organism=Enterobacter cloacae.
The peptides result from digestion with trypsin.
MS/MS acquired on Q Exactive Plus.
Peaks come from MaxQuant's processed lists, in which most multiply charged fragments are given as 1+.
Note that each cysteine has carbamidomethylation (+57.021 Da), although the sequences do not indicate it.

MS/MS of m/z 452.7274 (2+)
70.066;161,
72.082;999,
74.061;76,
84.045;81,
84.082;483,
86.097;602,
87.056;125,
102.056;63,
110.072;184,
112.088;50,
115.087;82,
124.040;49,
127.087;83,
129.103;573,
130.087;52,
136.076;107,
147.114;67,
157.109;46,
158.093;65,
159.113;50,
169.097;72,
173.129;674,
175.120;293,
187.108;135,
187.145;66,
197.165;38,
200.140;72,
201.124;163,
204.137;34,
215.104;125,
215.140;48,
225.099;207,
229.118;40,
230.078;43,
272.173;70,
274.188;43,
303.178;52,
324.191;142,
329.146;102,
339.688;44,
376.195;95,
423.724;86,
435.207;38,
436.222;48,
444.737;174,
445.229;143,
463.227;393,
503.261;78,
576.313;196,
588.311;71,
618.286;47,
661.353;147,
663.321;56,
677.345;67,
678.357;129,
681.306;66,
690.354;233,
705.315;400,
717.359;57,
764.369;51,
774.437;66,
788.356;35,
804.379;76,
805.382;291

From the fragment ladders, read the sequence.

Precursor (2+) at m/z 452.7274: neutral mass 903.440 Da.

y series, C-terminal end first, starting from the mass of water plus a proton (19.018):
y1 175.120: +156.102 = R
y3 376.195: +201.075 = a gap that could be N + S
y4 463.227: +87.032 = S
y5 576.313: +113.086 = L/I
y6 690.354: +114.041 = N
y7 805.382: +115.028 = D
From the last y ion to the intact peptide (MH+): 99.07 = V

b ladder, starting at 1.007 for a proton, read from the N-terminus:
b2 215.104: +214.097 = a gap that could be D + V
b3 329.146: +114.042 = N

The steps fix VDNLS{201.075}R, where a mass stands for residues that they leave open. Any L could be I.

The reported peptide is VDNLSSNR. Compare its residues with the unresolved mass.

201.075 = SN (calculated 201.075)
Whole peptide: calculated 903.441 Da, measured 903.440.

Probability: 99%
What each peak is:
72.082  immonium V
86.097  immonium L/I
87.056  immonium N
112.088  immonium R-NH3
157.109  y1-H2O
158.093  y1-NH3
175.120  y1
187.108  a2
215.104  b2
329.146  b3
376.195  y3
463.227  y4
576.313  y5
690.354  y6
788.356  y7-NH3
805.382  y7